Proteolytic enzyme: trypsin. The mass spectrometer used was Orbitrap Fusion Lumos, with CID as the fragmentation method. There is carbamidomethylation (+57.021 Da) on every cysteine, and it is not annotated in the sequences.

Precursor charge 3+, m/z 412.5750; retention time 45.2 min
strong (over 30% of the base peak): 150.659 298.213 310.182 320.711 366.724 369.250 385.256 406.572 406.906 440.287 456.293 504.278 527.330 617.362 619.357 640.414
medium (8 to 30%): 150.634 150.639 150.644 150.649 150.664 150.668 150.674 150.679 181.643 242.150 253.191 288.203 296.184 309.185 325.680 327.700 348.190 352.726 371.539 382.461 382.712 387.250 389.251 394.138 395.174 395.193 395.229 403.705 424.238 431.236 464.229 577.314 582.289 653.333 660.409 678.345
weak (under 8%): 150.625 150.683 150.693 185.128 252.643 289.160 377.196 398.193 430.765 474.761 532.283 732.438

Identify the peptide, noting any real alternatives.
LAHSPLLDTLR - 0.95

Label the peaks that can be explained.
y2: 288.203
y3: 389.251
y4: 504.278
y4 2+: 252.643
y5: 617.362
y5 2+: 309.185
b2: 185.128
b6: 619.357
b6 2+: 310.182
b7: 732.438
b7 2+: 366.724
b8 2+: 424.238
b9 2+: 474.761
p-H2O 3+: 406.572
p-H2O 3+ iso1: 406.906

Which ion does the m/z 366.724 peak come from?
The ion observed at m/z 366.724 is b7 2+. It represents the first 7 residues (LAHSPLL), charge 2+.

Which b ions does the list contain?
b2, b6, b7, b8 and b9.

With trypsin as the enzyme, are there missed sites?
None present.